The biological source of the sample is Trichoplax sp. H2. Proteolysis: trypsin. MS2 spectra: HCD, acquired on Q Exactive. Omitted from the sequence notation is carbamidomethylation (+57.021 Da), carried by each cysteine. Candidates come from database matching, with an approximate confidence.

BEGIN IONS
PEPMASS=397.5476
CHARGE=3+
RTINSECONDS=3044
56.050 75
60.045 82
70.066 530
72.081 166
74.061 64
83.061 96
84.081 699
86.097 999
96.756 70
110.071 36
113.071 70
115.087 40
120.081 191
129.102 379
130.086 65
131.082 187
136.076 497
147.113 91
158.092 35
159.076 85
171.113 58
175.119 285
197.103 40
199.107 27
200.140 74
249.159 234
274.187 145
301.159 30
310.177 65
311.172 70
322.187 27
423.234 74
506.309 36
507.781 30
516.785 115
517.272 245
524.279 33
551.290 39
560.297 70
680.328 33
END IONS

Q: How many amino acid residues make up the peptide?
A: Length: 11 residues.

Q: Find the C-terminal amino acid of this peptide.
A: R, arginine.

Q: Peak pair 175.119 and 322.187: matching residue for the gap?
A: Observed 147.068, residue mass 147.068, matched to phenylalanine (F).

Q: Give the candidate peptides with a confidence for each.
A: ASGRPTPTTFR - 0.99

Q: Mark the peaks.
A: 60.045 imm S; 70.066 imm P; 74.061 imm T; 120.081 imm F; 131.082 a2; 158.092 y1-NH3; 159.076 b2; 175.119 y1; 301.159 int SGR; 311.172 y5++; 322.187 y2; 423.234 y3; 507.781 y9-H2O++; 516.785 y9++; 524.279 y4; 551.290 y10-H2O++; 560.297 y10++

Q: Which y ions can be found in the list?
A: y1, y2, y3, y4, y5, y9 and y10.

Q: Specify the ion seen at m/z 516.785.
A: You are looking at y9++ at m/z 516.785, which corresponds to the last 9 residues (GRPTPTTFR), charge 2+.

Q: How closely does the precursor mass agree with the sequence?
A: We calculate m/z 397.5474, so the error is +0.5 ppm.